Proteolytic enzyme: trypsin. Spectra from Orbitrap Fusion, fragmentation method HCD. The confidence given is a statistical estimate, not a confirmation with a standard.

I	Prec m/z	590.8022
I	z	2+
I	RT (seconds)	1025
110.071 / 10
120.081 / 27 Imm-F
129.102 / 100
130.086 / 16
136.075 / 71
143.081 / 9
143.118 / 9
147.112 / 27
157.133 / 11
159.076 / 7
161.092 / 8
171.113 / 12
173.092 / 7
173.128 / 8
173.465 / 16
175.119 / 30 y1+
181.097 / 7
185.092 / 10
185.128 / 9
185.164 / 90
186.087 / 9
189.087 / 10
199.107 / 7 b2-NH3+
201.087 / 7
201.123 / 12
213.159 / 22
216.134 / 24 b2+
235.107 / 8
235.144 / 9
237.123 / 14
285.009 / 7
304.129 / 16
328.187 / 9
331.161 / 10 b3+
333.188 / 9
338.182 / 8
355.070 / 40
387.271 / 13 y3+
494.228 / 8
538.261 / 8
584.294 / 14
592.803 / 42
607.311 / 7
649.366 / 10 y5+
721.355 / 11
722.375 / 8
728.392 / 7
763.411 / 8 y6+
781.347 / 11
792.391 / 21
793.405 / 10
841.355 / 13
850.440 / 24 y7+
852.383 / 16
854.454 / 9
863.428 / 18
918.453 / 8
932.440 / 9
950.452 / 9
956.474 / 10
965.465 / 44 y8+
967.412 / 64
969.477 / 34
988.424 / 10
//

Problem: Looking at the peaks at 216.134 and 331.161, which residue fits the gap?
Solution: The residue matching the gap of 115.027 is aspartate (D), residue mass 115.027.

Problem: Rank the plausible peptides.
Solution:
#1 SKDSNFDIVR (0.99)

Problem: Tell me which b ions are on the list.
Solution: b2 and b3.

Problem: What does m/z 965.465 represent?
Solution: It is y8+ at m/z 965.465: the last 8 residues (DSNFDIVR), charge 1+.

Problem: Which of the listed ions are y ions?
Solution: y1, y3, y5, y6, y7 and y8.